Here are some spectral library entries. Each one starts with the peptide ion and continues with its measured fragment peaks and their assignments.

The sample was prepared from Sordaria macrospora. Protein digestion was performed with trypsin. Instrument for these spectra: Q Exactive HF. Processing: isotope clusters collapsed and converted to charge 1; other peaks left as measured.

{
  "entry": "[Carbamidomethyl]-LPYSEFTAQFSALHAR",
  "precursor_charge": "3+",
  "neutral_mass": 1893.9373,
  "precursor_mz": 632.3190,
  "ions": {"654.3688": [100, "y6"],"801.4376": [97, "y7"],"143.1182": [92, "a1"],"877.4113": [44, "b7-H2O"],"929.4977": [37, "y8"],"567.3380": [36, "y5"],"383.2155": [30, "y3"],"233.1287": [29, "internal PY-CO"],"1000.5331": [28, "y9"],"1101.5763": [26, "y10"],"647.3044": [24, "b5"],"496.3008": [23, "y4"],"136.0762": [20, "Imm-Y"],"794.3691": [20, "b6"],"175.1195": [16, "y1"],"912.4661": [14, "y8-NH3"],"456.7425": [13, "y8-NH3++"],"246.1562": [13, "y2"],"950.4637": 13,"261.1243": [12, "internal PY"],"1464.7028": 12,"1248.6486": [11, "y11"],"477.1992": [11, "internal PYSE"],"1724.8308": [11, "y15"],"895.4240": [10, "b7"],"629.2906": [10, "b5-H2O"],"348.1547": [10, "internal PYS"],"1464.7209": [9, "y13"],"456.2469": [9, "y8-H2O++"],"200.1033": [8, "internal AQ"],"707.3016": 8,"233.1646": 8,"801.4291": 8,"948.4431": [8, "b8-H2O"],"231.1132": 8,"950.4705": 7,"766.3805": [7, "a6"],"217.0819": [6, "internal SE"],"457.2381": 6,"274.1884": 6}
}
P(correct): 90%